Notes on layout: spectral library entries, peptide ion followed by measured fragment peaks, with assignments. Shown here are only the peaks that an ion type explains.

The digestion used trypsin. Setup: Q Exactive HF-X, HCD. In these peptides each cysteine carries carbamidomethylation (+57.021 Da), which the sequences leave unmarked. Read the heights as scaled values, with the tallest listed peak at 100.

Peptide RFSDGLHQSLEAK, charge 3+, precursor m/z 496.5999
```
- mz 813.414 abund 13 b7
- mz 812.439 abund 5 y7
- mz 676.352 abund 39 b6
- mz 675.377 abund 15 y6
- mz 671.344 abund 5 b12++
- mz 658.351 abund 9 y6-NH3
- mz 657.363 abund 5 y6-H2O
- mz 648.355 abund 19 a6
- mz 635.821 abund 25 b11++
- mz 626.822 abund 5 b11-H2O++
- mz 571.298 abund 10 b10++
- mz 563.265 abund 15 b5
- mz 562.292 abund 15 b10-H2O++
- mz 547.318 abund 15 y5
- mz 514.756 abund 30 b9++
- mz 506.244 abund 33 b4
- mz 505.751 abund 18 b9-H2O++
- mz 491.776 abund 7 y9++
- mz 490.594 abund 21 parent-H2O+++
- mz 471.240 abund 26 b8++
- mz 407.212 abund 18 b7++
- mz 406.722 abund 17 y7++
- mz 347.195 abund 6 y3
- mz 329.187 abund 6 y3-H2O
- mz 251.153 abund 13 int(LH)
- mz 218.153 abund 44 y2
- mz 201.127 abund 6 y2-NH3
- mz 200.142 abund 8 y2-H2O
- mz 147.115 abund 47 y1
- mz 130.088 abund 46 y1-NH3
- mz 129.104 abund 100 y1-H2O
- mz 120.083 abund 12 imm. F
- mz 110.073 abund 52 imm. H
```
P(correct): 99%

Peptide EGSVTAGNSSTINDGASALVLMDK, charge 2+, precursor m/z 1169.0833
```
- mz 1863.942 abund 13 y19
- mz 1792.904 abund 32 y18
- mz 1735.869 abund 12 y17
- mz 1621.829 abund 24 y16
- mz 1534.799 abund 30 y15
- mz 1447.766 abund 23 y14
- mz 1346.708 abund 28 y13
- mz 1233.630 abund 73 y12
- mz 1160.566 abund 10 parent-NH3++
- mz 1160.081 abund 6 parent-H2O++
- mz 1119.587 abund 27 y11
- mz 1104.534 abund 7 b12
- mz 1086.516 abund 10 b12-H2O
- mz 1004.556 abund 39 y10
- mz 982.994 abund 11 y20++
- mz 973.427 abund 7 b11-H2O
- mz 876.498 abund 28 y8
- mz 789.473 abund 12 y7
- mz 786.347 abund 10 b9-NH3
- mz 785.359 abund 16 b9-H2O
- mz 718.429 abund 27 y6
- mz 698.322 abund 7 b8-H2O
- mz 605.341 abund 52 y5
- mz 584.280 abund 12 b7-H2O
- mz 545.267 abund 10 b6
- mz 527.254 abund 25 b6-H2O
- mz 506.272 abund 100 y4
- mz 474.225 abund 8 b5
- mz 456.215 abund 30 b5-H2O
- mz 393.187 abund 51 y3
- mz 355.165 abund 16 b4-H2O
- mz 345.183 abund 13 int(GSVT)
- mz 274.107 abund 19 b3
- mz 262.144 abund 33 y2
- mz 256.096 abund 14 b3-H2O
- mz 244.133 abund 6 y2-H2O
- mz 201.126 abund 6 int(VT)
- mz 147.115 abund 13 y1
- mz 129.104 abund 10 y1-H2O
```
P(correct): 99%